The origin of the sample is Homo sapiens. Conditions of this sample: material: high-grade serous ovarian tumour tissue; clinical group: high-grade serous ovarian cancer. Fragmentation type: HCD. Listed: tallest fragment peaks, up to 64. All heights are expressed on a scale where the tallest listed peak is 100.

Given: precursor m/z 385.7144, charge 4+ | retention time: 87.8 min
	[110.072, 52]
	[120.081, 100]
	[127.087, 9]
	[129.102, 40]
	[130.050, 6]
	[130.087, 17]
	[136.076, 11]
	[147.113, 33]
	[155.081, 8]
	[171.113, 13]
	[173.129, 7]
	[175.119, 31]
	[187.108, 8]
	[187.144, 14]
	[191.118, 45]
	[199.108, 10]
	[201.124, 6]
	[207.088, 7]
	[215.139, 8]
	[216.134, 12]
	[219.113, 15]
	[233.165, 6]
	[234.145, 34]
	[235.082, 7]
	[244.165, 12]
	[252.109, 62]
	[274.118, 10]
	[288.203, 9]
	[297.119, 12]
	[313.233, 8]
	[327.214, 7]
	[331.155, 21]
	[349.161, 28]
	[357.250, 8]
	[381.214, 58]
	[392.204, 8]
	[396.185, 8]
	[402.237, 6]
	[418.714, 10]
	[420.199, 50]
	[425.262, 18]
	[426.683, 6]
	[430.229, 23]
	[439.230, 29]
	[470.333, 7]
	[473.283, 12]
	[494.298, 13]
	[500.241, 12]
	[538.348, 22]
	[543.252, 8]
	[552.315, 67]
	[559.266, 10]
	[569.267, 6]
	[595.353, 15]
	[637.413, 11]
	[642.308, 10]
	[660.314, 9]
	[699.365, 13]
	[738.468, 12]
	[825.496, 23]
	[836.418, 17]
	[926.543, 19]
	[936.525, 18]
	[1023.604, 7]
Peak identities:
| m/z | ion |
|---|---|
| 175.119 | y1 +R |
| 288.203 | y2 +I |
| 425.262 | y3 +H |
| 538.348 | y4 +I |
| 637.413 | y5 +V |
| 738.468 | y6 +T |
| 825.496 | y7 +S |
| 926.543 | y8 +T |
| 1023.604 | y9 +P |
| 252.109 | b2 +HN |
| 349.161 | b3 +P |
| 420.199 | b4 +A |
| 552.315 | y10-NH3^2 |
| 235.082 | b2-NH3 |
| 331.155 | b3-H2O |
| 392.204 | a4 |
| 381.214 | precursor-H2O^4 |
| 171.113 | internal PT-CO |
| 173.129 | internal TV-CO |
| 199.108 | internal PT |
| 201.124 | internal TV |
| 110.072 | imm H |
Candidate: HNPAPPTSTVIHIR
Assignment confidence: 99%
Mods: none
Chemical formula: C68H110N22O19
Calculated monoisotopic mass: 1538.8318 Da
Share of listed intensity explained: 45%